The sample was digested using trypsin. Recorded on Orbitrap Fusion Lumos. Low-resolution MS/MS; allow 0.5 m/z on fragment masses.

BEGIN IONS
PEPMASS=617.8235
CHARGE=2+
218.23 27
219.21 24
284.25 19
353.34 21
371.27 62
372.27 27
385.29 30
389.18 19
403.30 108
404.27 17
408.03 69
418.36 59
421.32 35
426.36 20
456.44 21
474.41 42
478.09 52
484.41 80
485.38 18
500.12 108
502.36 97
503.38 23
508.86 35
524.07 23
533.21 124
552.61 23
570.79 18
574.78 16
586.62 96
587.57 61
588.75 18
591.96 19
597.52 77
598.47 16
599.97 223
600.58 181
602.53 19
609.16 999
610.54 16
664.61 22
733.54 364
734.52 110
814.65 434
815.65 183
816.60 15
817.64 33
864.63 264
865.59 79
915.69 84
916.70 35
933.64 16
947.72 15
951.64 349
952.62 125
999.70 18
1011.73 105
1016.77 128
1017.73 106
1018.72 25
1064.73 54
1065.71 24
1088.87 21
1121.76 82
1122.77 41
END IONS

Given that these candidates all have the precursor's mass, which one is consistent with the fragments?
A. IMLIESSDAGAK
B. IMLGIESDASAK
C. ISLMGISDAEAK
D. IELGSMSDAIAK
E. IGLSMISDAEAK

Select E (IGLSMISDAEAK). The counts of b and y ions that match are 5 for A, 4 for B, 9 for C, 5 for D and 14 for E.

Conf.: 0.99
Labelled peaks: precursor-H2O++ = 609.16; y7 = 733.54; y9 = 951.64; y8 = 864.63; y9 iso1 = 952.62; y10++ or y5 = 533.21; y7 iso1 = 734.52; b5 = 502.36; y11 = 1121.76; b5-H2O = 484.41; y8 iso1 = 865.59; b6-H2O = 597.52; b4 = 371.27; y4 = 418.36; y10 = 1064.73; a5 = 474.41; y11 iso1 = 1122.77; b8 = 817.64; y2 = 218.23; y10 iso1 = 1065.71; b5 iso1 = 503.38; b4-H2O = 353.34; b11 = 1088.87; b5-H2O iso1 = 485.38; b6-H2O iso1 = 598.47